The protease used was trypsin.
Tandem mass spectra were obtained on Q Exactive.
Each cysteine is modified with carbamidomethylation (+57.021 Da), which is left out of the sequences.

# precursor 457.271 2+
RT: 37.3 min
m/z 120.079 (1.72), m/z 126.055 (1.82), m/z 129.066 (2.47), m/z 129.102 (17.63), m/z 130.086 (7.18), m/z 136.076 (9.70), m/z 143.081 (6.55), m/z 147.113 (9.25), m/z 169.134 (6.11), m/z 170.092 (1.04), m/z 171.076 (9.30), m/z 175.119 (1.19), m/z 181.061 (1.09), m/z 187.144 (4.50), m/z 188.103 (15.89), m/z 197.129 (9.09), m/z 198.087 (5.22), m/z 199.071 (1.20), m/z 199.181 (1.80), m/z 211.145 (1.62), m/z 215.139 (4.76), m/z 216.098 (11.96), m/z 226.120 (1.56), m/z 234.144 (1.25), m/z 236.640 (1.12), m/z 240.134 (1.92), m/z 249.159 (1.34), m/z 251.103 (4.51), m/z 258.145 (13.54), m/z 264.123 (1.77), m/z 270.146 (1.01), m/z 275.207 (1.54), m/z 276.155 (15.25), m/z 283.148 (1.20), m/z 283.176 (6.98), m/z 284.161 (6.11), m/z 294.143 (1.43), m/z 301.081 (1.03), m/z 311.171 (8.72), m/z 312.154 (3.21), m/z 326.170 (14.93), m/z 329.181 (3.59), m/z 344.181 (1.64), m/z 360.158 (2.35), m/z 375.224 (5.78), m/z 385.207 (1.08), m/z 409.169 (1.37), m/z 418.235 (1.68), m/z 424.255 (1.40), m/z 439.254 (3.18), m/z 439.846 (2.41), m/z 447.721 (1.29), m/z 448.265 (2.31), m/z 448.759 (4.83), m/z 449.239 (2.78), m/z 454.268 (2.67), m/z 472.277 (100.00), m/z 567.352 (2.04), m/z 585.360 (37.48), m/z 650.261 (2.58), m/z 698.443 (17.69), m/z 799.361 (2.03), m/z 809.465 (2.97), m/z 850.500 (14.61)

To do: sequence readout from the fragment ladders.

In neutral form, the 2+ precursor at m/z 457.271 has a mass of 912.527 Da.

y series from the C-terminal end, starting value H2O + H+ (19.018):
y1 147.113: +128.095 = K
y2 276.155: +129.042 = E
y3 375.224: +99.069 = V
y4 472.277: +97.053 = P
y5 585.360: +113.083 = L/I
y6 698.443: +113.083 = L/I
From the final y ion to the whole peptide (MH+): 215.09 = possibly N + T, or Q + S

b series | from N-terminus | start H+ (1.007):
b2 216.098: +215.091 = possibly N + T, or Q + S
b3 329.181: +113.083 = L/I

These singly charged ions give only part of the sequence: {215.091}LLPVEK. I and L are not distinguished.

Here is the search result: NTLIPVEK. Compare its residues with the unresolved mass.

NT weighs 215.091, for the gap of 215.091.
Its calculated mass is 912.528 Da, and the precursor gives 912.527.

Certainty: firm, 99%
Ions assigned:
- y1, 147.113
- y2, 276.155
- y3, 375.224
- y4, 472.277
- y4^2+, 236.640
- y5, 585.360
- y6, 698.443
- b2, 216.098
- b3, 329.181
- y1-H2O, 129.102
- y1-NH3, 130.086
- y2-H2O, 258.145
- y4-H2O, 454.268
- y5-H2O, 567.352
- b2-H2O, 198.087
- b2-NH3, 199.071
- b3-H2O, 311.171
- b3-NH3, 312.154
- b4-H2O, 424.255
- a2, 188.103
- precursor-H2O^2+, 448.265
- precursor-NH3^2+, 448.759
- int(PV-CO), 169.134
- int(TL-CO), 187.144
- int(PV), 197.129
- int(IP), 211.145
- int(TL), 215.139
- int(PVE), 326.170
- int(IPVE), 439.254